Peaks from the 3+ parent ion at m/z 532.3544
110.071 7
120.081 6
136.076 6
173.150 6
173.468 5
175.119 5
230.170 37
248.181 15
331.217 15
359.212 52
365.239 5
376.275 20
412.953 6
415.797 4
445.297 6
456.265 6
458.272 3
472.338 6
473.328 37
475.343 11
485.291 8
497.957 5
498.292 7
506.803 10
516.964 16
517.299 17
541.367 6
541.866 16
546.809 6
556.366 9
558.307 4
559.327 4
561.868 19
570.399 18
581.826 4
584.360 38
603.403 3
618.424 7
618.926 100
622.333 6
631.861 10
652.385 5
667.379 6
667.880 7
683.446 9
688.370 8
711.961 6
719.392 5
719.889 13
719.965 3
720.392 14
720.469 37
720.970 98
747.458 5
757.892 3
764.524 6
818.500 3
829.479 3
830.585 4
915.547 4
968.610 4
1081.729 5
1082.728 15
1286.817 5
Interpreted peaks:
| m/z | ion |
|---|---|
| 376.275 | y1 +K(tmt) |
| 473.328 | y2 +P |
| 830.585 | y3 +K(tmt) |
| 415.797 | y3(2+) |
| 472.338 | y4(2+) +I |
| 570.399 | y6(2+) +PV |
| 618.926 | y7(2+) +P |
| 412.953 | y7(3+) |
| 359.212 | b1 +(tmt)-E |
| 456.265 | b2 +P |
| 652.385 | b4 +PV |
| 561.868 | b6(2+) +IK(tmt) |
| 747.458 | b5-H2O |
| 331.217 | a1 |
| 764.524 | int PPVIK(tmt) |
| 230.170 | cleaved tag |
Top candidate: (tmt)-EPPVIK(tmt)PK(tmt) (99%)
Formula: C67[13C]12H134N13[15N]3O17
Monoisotopic mass: 1594.0426 Da
Mass error: -0.8 ppm
Bond coverage: 6 of 7
Species: Chaetomium thermophilum
Residues the ladder does not order: P3-V4

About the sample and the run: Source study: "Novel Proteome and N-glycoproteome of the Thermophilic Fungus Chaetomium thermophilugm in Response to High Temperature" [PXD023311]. The sample originates from Thermochaetoides thermophila. Sample details: strain: CGMCC 3.17990; material: mycelium; medium: CCM medium; time: 3 days growth; temperature: 30, 50 and 55 °C mixed in one TMT set; fraction: 15. Protease: trypsin. The measurements used Q Exactive Plus as the mass spectrometer and HCD for fragmentation.